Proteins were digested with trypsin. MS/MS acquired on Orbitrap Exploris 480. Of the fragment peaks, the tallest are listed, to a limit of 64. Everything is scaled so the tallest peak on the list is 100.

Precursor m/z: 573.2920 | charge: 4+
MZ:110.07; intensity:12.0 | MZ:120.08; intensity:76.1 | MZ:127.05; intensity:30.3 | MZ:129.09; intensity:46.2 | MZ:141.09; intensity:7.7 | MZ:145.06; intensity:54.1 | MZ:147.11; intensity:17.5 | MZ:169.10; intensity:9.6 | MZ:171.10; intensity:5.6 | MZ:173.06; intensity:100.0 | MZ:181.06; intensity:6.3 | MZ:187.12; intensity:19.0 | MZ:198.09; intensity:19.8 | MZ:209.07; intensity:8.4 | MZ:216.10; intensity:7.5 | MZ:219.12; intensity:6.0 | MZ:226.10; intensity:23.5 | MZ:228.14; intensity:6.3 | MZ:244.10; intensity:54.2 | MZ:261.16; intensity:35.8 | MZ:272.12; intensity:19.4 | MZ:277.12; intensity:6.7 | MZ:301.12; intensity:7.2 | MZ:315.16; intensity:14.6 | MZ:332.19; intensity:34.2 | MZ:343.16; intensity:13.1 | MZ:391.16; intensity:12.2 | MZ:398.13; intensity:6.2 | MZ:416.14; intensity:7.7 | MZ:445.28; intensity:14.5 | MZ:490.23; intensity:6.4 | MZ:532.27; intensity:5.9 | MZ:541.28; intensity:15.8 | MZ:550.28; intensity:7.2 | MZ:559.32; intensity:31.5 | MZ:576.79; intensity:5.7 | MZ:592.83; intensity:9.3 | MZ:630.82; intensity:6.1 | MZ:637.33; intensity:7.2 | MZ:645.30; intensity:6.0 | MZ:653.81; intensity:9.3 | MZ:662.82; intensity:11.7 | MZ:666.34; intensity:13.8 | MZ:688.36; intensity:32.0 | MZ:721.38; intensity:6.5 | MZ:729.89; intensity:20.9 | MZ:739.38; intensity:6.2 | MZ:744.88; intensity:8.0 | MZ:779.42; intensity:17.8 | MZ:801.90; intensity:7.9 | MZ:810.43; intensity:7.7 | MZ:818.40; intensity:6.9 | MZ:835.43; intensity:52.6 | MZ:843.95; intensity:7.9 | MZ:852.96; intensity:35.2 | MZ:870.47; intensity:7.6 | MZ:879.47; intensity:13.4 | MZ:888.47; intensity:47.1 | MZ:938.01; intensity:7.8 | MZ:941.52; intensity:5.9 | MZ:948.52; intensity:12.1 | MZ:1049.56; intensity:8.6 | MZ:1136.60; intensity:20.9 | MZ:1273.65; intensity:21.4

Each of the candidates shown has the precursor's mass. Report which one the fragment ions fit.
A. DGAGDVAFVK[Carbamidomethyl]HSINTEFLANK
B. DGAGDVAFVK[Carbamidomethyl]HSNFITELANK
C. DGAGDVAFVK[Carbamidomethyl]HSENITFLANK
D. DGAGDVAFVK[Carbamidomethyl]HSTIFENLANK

Result: D, DGAGDVAFVK[Carbamidomethyl]HSTIFENLANK. Matches among the b and y ions: 17 for A, 16 for B, 16 for C and 21 for D.

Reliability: probable, 90%
Peaks accounted for:
b2 173.06
imm(F) 120.08
a2 145.06
y7 835.43
y15 2+ 888.47
y2 261.16
y14 2+ 852.96
y3 332.19
y6 688.36
y5 559.32
y11 1273.65
y10 1136.60
y12 2+ 729.89
GDV internal 272.12
y13 2+ 779.42
y1 147.11
y4 445.28
y15-H2O 2+ 879.47
AGDV internal 343.16
FEN internal 391.16
y8 948.52
b13-H2O 2+ 662.82
y9 1049.56
b15 2+ 801.90
y14-H2O 2+ 843.95
y16 2+ 938.01
b5 416.14
a3 216.10
b4 301.12
y11 2+ 637.33
y7-NH3 818.40
FE internal 277.12
y12-NH3 2+ 721.38
NL internal 228.14
b5-H2O 398.13